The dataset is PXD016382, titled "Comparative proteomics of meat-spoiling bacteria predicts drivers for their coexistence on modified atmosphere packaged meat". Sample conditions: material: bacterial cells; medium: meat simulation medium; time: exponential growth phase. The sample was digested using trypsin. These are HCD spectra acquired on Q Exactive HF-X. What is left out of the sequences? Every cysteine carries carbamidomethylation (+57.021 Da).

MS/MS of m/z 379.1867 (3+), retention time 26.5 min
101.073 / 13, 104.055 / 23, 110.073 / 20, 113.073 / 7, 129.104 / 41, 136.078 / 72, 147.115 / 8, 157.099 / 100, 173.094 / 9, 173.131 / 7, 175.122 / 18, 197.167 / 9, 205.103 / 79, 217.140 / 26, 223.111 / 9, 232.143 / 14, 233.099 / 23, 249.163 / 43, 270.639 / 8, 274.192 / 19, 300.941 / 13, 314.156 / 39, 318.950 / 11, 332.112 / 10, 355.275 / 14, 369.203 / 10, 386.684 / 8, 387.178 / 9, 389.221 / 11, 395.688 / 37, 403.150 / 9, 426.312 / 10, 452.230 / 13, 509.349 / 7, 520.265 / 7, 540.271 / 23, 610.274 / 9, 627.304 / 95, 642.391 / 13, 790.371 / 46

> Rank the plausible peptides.
TMIYSGNHGR (confidence 99%)

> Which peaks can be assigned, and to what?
{"y1": 175.122, "y2": 232.143, "y3": 369.203, "y5": 540.271, "y5^2": 270.639, "y6": 627.304, "y6^2": 314.156, "y7": 790.371, "y7^2": 395.688, "y8^2": 452.230, "b2": 233.099, "y6-17": 610.274, "y7-18^2": 386.684, "y7-17^2": 387.178, "a2": 205.103, "Imm-M": 104.055, "Imm-H": 110.073, "Imm-Y": 136.078}

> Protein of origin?
HD domain-containing protein (CKN69_10995, A0A5F0MS25, Carnobacterium divergens), residues 140 to 149.

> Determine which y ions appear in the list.
y1, y2, y3, y5, y6, y7 and y8.

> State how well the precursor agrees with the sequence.
Taking 379.1820 as the calculated m/z, the error equals +12.5 ppm.